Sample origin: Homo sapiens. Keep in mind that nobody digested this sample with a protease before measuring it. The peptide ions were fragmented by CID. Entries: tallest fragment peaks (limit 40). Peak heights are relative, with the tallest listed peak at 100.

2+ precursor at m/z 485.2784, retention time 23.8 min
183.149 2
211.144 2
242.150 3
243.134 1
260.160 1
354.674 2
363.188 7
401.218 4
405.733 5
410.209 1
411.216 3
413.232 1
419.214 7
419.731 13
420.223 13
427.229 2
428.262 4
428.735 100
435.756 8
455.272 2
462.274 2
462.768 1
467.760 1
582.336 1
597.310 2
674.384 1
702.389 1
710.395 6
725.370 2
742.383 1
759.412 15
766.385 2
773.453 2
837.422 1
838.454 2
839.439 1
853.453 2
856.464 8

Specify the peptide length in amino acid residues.
Residue count: 9.

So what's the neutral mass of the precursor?
Taking the proton mass 1.00728 off the m/z and then multiplying by 2 gives 968.542 Da.

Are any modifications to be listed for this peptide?
No, none to report.

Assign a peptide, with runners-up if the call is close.
  IPGSRAQQL	near certain, 99%

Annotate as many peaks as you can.
183.149 a2
211.144 b2
242.150 y2-H2O
243.134 y2-NH3
260.160 y2
411.216 b8-NH3++
419.731 b8++
420.223 y8-NH3++
428.735 y8++
582.336 b6
597.310 PGSRAQ internal
702.389 y6
710.395 b7
742.383 y7-NH3
759.412 y7
838.454 b8
839.439 y8-NH3
856.464 y8